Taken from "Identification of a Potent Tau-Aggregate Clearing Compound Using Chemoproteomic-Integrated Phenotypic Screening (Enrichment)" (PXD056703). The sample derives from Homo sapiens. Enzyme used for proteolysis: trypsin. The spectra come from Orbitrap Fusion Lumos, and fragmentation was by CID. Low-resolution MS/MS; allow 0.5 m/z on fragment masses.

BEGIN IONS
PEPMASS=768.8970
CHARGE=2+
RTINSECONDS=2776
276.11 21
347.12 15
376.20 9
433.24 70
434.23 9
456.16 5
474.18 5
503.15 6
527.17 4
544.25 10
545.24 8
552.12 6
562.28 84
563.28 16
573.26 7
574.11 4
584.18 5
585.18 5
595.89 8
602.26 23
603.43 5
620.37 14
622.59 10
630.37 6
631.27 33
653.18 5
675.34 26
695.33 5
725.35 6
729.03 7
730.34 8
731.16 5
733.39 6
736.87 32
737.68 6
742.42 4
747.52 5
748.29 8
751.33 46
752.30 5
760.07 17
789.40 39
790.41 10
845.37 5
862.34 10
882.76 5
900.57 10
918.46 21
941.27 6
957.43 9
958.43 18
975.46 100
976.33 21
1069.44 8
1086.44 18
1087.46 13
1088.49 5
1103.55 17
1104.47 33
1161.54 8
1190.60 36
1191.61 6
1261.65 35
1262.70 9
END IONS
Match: FQASQGENLEGK(+229.16) (prob. 99%)
PTMs: a TMT 6/10/11-plex tag on K12; Calculated mass: 1535.7783 Da; Mass error: +0.8 ppm; Share of listed intensity explained: 74%; Cleavages seen: 11 of 11; Source protein: Pogo transposable element with ZNF domain (POGZ, Q7Z3K3); Position in protein: 1010-1021; Organism: Homo sapiens; Residues the ladder does not order: none
Fragment assignments: 276.11 [b(2)]; 347.12 [b(3)]; 376.20 [y(1)]; 433.24 [y(2)]; 544.25 [b(5)-H2O or y(3)-H2O]; 562.28 [y(3)]; 563.28 [y(3) 13C]; 595.89 [y(9)^2+]; 602.26 [b(6)-NH3]; 603.43 [b(6)-NH3 13C]; 631.27 [y(10)^2+]; 675.34 [y(4)]; 695.33 [y(11)^2+]; 730.34 [b(7)-H2O]; 748.29 [b(7)]; 760.07 [parent-H2O^2+]; 789.40 [y(5)]; 790.41 [y(5) 13C]; 845.37 [b(8)-NH3]; 862.34 [b(8)]; 918.46 [y(6)]; 957.43 [b(9)-H2O]; 958.43 [b(9)-NH3 or y(7)-NH3]; 975.46 [y(7)]; 976.33 [y(7) 13C]; 1086.44 [b(10)-H2O]; 1103.55 [y(8)]; 1104.47 [b(10)]; 1161.54 [b(11)]; 1190.60 [y(9)]; 1191.61 [y(9) 13C]; 1261.65 [y(10)]; 1262.70 [y(10) 13C]